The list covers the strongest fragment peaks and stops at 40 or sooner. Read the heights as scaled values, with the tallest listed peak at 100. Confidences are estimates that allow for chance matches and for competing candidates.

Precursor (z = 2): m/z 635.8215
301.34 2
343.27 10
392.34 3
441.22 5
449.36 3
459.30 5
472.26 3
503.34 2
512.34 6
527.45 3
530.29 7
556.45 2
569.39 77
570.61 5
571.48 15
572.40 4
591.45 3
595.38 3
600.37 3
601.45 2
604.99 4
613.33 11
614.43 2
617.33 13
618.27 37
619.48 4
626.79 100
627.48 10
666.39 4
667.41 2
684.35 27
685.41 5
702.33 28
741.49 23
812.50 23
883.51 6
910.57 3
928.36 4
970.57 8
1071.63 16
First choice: AQTSAATAPEPAR
Est. probability: 99%
Mods: none
Monoisotopic mass: 1269.6313 Da
Backbone bonds with an ion: 9 of 12
Observed mass: 1269.628 Da
Cleavage: one end was not made by the enzyme
Stretches of unproven order: T7-A8, P11-R13
Ion assignments: y3 +PAR (343.27), y4 +E (472.26), y5 +P (569.39), y7 +TA (741.49), y8 +A (812.50), y9 +A (883.51), y10 +S (970.57), y11 +T (1071.63), y12^2 +Q (600.37), b3 +AQT (301.34), b5 +SA (459.30), b6 +A (530.29), b8 +TA (702.33), b10 +PE (928.36), b5-H2O (441.22), b6-H2O (512.34), b7-H2O (613.33), b8-H2O (684.35), b10-H2O (910.57), p-H2O^2 (626.79)

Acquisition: Organism(s): Magallana gigas. Sample details: material: gill mitochondria. The digestion used trypsin. Peptides were fragmented with CID. Expect fragment mass errors of up to 0.5 m/z.